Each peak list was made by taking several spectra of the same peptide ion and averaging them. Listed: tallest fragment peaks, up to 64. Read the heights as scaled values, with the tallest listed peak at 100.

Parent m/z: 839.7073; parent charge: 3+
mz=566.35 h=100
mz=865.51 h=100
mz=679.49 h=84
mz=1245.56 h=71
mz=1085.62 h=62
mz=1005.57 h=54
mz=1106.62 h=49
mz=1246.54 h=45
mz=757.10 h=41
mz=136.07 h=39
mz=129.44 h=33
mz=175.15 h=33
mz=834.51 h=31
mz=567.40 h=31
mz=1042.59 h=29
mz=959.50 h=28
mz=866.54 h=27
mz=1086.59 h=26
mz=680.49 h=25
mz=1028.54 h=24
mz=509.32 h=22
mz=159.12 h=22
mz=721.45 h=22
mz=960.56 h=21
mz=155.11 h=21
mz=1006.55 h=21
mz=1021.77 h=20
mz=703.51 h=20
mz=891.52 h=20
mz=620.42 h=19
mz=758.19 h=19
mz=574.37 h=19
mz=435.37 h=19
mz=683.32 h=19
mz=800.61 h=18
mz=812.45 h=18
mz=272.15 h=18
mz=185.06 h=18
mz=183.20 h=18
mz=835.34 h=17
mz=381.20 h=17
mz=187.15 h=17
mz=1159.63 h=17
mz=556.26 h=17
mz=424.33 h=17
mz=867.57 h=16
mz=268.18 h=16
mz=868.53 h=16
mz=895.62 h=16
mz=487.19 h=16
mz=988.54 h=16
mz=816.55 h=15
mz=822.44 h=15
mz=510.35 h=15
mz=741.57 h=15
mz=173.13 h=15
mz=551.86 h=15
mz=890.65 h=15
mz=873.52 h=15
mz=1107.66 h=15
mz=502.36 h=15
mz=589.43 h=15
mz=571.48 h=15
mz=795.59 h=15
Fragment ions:
136.07	Y immonium
159.12	W immonium
175.15	y_1
487.19	b_4
509.32	y_4
551.86	b_10(2+)
556.26	b_5-18
566.35	y_5
567.40	y_5 iso1
571.48	b_11-18(2+)
574.37	b_5
679.49	y_6
680.49	y_6 iso1
721.45	b_6
757.10	y_13(2+)
816.55	b_7-18
834.51	b_7
835.34	b_7 iso1
865.51	y_7
866.54	y_7 iso1
873.52	b_8-18
891.52	b_8
988.54	b_9-17
1005.57	b_9
1006.55	b_9 iso1
1028.54	y_8
1085.62	y_9
1086.59	y_9 iso1
1159.63	b_11
1245.56	y_10
1246.54	y_10 iso1
Candidate peptides: {"FSHDSFLGNPGLC(cam)GYWLGSSC(cam)R": "very strong, 99%"}
Mods: carbamidomethylation on C13 and carbamidomethylation on C21
Cleavages seen: 16 of 21

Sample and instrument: Sample species: Zea mays. Fragmentation: HCD. Fragment m/z values are accurate only to about 0.5.